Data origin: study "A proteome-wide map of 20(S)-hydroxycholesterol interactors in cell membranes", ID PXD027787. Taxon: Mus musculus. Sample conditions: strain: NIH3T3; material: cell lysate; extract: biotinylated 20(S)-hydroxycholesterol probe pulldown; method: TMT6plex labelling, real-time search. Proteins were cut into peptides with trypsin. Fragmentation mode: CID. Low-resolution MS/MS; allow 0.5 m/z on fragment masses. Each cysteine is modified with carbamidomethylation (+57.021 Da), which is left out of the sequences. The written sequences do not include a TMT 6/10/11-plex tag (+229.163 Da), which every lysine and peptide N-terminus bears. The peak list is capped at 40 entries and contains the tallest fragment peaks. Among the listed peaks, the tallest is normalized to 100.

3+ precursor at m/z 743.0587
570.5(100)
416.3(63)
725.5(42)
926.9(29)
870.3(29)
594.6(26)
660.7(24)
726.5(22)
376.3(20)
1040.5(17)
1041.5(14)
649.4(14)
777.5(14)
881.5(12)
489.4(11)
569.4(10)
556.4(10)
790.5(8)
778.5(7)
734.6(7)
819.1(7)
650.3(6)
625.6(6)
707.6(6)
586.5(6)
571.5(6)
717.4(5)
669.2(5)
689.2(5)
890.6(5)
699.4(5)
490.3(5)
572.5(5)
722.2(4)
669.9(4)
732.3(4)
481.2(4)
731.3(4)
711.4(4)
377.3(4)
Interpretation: SPGPHQGSWSSSRSPSK
Probability: 0.90
Next best: none in contention
Chemical formula: C90[13C]8H153N27[15N]2O30
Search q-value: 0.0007
Protein: Serine/arginine repetitive matrix protein 3 (Srrm3, Q80WV7)
Species: Mus musculus
Precursor neutral mass: 2226.154 Da
Peak identities: {"376.3": "y1", "377.3": "y1 13C", "489.4": "b8++ or y7++", "870.3": "y14-H2O++ or y14-NH3++", "926.9": "b16++"}